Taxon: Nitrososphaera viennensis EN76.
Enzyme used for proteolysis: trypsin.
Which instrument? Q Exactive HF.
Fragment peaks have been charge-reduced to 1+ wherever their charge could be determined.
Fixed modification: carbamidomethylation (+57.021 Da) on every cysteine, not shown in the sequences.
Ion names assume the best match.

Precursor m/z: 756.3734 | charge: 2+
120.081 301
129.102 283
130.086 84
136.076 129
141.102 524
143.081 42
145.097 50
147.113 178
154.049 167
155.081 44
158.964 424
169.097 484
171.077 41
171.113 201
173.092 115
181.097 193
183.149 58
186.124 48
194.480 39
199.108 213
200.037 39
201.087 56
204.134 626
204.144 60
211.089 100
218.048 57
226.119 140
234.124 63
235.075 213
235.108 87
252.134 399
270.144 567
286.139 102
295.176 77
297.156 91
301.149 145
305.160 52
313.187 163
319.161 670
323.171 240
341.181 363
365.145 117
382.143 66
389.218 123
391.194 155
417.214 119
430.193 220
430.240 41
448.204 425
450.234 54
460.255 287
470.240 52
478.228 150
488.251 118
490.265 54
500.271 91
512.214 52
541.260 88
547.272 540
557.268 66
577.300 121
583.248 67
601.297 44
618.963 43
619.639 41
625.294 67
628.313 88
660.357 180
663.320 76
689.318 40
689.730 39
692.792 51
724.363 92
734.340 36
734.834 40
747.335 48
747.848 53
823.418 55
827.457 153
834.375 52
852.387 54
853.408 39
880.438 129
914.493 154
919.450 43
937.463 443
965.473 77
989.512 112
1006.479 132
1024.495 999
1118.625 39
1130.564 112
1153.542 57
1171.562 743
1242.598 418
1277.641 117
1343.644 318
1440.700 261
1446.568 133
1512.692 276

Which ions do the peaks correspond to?
* 147.113 = y1
* 204.134 = y2
* 319.161 = y3
* 448.204 = y4
* 547.272 = y5
* 660.357 = y6
* 823.418 = y7
* 880.438 = y8
* 937.463 = y9
* 1024.495 = y10
* 1171.562 = y11
* 1242.598 = y12
* 1343.644 = y13
* 1440.700 = y14
* 169.097 = b2
* 270.144 = b3
* 341.181 = b4
* 488.251 = b5
* 689.318 = b8
* 852.387 = b9
* 965.473 = b10
* 129.102 = y1-H2O
* 130.086 = y1-NH3
* 186.124 = y2-H2O
* 301.149 = y3-H2O
* 430.193 = y4-H2O
* 919.450 = y9-H2O
* 1006.479 = y10-H2O
* 1153.542 = y11-H2O
* 663.320 = y13-H2O++
* 252.134 = b3-H2O
* 323.171 = b4-H2O
* 470.240 = b5-H2O
* 557.268 = b6-H2O
* 834.375 = b9-H2O
* 141.102 = a2
* 313.187 = a4
* 460.255 = a5
* 145.097 = TA-CO internal
* 155.081 = TA-H2O internal
* 171.113 = PT-CO internal
* 173.092 = TA internal
* 181.097 = PT-H2O internal
* 199.108 = PT internal
* 235.108 = FS internal
* 365.145 = SGGY internal
* 391.194 = GGYI internal
* 417.214 = PTAF internal
* 120.081 = immonium F
* 136.076 = immonium Y

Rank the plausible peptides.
{"APTAFSGGYIVEN(+0.98)GK": "very high"}

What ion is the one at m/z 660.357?
m/z 660.357: y6, the last 6 residues (IVENGK), charge 1+.

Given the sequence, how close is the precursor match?
theoretical_mz=756.3725; error=+1.2 ppm.

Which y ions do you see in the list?
y1, y2, y3, y4, y5, y6, y7, y8, y9, y10, y11, y12, y13 and y14.